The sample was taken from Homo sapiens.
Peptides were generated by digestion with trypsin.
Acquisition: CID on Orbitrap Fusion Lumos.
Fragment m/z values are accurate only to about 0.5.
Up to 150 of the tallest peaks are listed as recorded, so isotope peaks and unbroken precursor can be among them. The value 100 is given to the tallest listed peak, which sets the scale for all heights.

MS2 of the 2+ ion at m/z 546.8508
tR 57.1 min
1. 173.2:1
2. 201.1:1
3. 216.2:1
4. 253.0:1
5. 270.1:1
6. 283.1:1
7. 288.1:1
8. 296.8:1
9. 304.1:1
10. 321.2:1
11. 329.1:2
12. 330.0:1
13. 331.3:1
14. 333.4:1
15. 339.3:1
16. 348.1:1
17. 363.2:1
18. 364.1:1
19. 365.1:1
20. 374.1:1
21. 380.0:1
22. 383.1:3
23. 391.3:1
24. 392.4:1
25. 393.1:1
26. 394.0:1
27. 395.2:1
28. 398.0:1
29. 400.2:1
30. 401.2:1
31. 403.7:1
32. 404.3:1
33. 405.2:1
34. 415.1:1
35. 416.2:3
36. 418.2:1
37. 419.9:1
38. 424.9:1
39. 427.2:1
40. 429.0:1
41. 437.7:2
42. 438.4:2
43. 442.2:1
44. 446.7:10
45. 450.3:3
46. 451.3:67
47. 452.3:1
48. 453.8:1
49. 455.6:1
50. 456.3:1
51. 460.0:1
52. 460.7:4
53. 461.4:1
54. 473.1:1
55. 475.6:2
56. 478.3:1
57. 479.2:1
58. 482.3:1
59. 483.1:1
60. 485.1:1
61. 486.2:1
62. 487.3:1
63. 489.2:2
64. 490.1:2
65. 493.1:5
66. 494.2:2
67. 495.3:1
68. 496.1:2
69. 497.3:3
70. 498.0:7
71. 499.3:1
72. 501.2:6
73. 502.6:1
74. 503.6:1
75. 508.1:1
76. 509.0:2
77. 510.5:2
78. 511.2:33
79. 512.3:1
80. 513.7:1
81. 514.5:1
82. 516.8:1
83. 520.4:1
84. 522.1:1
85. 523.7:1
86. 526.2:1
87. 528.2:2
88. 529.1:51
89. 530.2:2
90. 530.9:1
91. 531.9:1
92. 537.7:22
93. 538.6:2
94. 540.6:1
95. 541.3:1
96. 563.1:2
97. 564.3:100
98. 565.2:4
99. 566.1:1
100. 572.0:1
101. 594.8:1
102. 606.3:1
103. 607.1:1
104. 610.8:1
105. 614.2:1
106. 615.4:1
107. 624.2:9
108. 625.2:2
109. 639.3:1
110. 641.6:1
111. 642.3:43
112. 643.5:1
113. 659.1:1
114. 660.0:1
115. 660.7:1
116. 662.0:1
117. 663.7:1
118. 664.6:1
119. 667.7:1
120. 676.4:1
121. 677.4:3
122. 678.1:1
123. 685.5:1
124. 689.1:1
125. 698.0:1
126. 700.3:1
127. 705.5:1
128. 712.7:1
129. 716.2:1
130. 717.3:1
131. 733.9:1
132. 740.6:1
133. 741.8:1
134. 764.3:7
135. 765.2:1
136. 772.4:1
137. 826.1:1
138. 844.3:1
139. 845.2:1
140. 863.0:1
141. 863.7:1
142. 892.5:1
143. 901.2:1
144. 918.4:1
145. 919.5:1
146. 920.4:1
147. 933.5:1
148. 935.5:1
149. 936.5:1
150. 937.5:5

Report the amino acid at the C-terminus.
Lysine, symbol K.

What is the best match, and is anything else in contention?
SLQSLLK(tmtpro) [strong]

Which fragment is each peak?
b3 at 329.1, b4 at 416.2, y5-H2O++ at 437.7, y5++ at 446.7, y1 at 451.3, y1 M+1 at 452.3, a5 at 501.2, b5-H2O at 511.2, b5-H2O M+1 at 512.3, b5 at 529.1, b5 M+1 at 530.2, p-H2O++ at 537.7, y2 at 564.3, y2 M+1 at 565.2, b6-H2O at 624.2, b6-H2O M+1 at 625.2, b6 at 642.3, y3 at 677.4, y4 at 764.3, y4 M+1 at 765.2

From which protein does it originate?
Myosin-6 (MYH6, P13533), residues 1647 to 1653; it is shared, with other genes numbering 2.